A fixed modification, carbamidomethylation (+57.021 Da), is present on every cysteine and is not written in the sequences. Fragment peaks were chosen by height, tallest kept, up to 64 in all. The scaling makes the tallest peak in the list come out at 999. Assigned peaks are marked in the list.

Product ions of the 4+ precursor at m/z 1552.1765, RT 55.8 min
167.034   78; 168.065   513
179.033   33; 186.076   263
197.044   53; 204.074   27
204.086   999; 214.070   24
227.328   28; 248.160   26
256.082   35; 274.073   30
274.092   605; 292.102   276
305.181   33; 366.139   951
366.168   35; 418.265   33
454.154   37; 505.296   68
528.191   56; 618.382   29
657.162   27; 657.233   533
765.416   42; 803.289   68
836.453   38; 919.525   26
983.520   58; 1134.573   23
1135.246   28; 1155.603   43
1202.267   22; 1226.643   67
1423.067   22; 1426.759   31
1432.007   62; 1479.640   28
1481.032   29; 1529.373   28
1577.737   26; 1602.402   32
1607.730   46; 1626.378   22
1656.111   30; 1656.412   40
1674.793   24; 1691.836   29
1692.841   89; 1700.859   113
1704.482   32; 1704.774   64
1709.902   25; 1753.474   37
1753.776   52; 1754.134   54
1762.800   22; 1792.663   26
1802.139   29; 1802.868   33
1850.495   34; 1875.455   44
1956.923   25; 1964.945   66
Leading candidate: no reliable match

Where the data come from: Sample details: material: plasma. The digest was prepared with trypsin. The fragmentation method was HCD.